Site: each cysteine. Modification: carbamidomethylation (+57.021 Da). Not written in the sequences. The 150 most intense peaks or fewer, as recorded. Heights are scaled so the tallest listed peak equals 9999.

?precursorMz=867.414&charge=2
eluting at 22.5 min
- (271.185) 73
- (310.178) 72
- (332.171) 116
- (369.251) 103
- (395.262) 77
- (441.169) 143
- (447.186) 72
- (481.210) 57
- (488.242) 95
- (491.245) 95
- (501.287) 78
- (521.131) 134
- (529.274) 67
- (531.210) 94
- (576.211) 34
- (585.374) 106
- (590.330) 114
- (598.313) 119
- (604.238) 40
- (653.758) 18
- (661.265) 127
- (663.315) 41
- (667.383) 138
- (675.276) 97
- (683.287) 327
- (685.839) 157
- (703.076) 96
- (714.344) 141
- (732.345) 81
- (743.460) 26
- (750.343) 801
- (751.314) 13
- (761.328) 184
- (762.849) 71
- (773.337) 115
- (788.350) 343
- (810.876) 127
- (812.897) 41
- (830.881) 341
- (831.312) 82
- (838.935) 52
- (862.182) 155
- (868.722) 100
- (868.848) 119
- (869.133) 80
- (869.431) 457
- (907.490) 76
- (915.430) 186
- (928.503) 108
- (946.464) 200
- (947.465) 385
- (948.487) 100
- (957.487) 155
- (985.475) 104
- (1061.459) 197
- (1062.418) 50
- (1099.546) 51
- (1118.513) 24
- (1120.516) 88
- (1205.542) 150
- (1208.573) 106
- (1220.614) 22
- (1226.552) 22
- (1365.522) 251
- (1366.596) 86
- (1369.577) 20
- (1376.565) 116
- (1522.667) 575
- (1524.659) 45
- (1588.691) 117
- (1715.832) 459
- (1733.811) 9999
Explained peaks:
- 310.178: y2 +YK
- 663.315: y5 +HES
- 750.343: y6 +S
- 946.464: y8 +PV
- 1118.513: y10 +GD
- 1205.542: y11 +S
- 683.287: y12++ +C
- 761.328: y14++ +GV
- 810.876: y15++ +V
- 369.251: b4
- 529.274: b5 +C
- 788.350: b8 +SGD
- 1208.573: b12
- 732.345: y6-H2O
- 598.313: b6-H2O
- 501.287: a5
- 1733.811: parent
Suggested sequence: IVGVCSGDPVSHESYK
Certainty: 90%
Lower-ranked matches: none close
PTMs: only the fixed ones; Theoretical neutral mass: 1732.8090 Da; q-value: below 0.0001; From protein: Candidate beta-galactosidase Glycoside hydrolase family 2 (Fjoh_0779, A5FLV7); Species: Flavobacterium johnsoniae; Residues whose order the peaks leave open: G3-V4, G7-D8, P9-V10, E13-S14, Y15-K16

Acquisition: In terms of species, the sample is from Flavobacterium johnsoniae. Peptides were generated by digestion with trypsin. MS instrument: timsTOF Pro.